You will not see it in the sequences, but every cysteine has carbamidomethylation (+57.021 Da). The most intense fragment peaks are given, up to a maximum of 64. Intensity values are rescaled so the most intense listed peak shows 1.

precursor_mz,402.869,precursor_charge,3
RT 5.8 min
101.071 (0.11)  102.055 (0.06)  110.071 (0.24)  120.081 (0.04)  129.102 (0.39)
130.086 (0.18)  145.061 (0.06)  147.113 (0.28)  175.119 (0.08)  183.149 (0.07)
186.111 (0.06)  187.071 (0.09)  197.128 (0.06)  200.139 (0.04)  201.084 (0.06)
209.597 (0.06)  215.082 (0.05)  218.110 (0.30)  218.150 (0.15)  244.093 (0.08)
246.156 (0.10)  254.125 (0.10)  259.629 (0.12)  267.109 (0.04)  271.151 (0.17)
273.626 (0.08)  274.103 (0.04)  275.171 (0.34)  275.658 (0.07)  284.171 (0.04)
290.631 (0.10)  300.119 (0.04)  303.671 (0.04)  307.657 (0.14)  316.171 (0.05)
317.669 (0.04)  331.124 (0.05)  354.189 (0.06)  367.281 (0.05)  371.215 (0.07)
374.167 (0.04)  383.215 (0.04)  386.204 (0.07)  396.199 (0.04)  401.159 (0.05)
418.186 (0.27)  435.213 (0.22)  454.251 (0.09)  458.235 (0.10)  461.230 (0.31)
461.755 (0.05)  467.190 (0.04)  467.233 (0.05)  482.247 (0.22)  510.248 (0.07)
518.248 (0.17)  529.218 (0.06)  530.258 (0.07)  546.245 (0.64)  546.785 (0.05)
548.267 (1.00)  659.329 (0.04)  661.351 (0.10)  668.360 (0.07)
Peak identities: Q immonium = 101.071, E immonium = 102.055, y1-H2O = 129.102, y1-NH3 = 130.086, int(SG) = 145.061, y1 = 147.113, int(GE) = 187.071, y2-H2O = 200.139, b3-NH3^2 = 201.084, b3^2 = 209.597, y2 = 218.150, int(GEG) = 244.093, b2-NH3 = 254.125, b2 = 271.151, b4^2 = 273.626, int(SGE) = 274.103, y3 = 275.171, int(SGEG) = 331.124, b3-CH4SO = 354.189, y4-H2O = 386.204, b3-NH3 = 401.159, b3 = 418.186, y5 = 461.230, b4-CH4SO = 482.247, a4 = 518.248, b4-NH3 = 529.218, y6-H2O = 530.258, b4 = 546.245, y6 = 548.267, b5 = 659.329, y7 = 661.351
Plausible peptides:
1. NRM(ox)QLSGEGAK - 0.99
Theoretical neutral mass: 1205.5823 Da
Intensity explained: 67%
Bonds covered: 8 of 10
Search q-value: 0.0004
Protein match: Mitochondrial 2-oxoglutarate/malate carrier protein (SLC25A11, Q02978)
Organism: Homo sapiens
Precursor neutral mass: 1205.585 Da
Residues the ladder does not order: N1-R2, G7-E8

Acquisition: organism=Homo sapiens. Recorded for this sample: material: right atrium biopsy; clinical group: mitral valve regurgitation; fraction: 6. Digestion was done with trypsin. Setup: Q Exactive, HCD.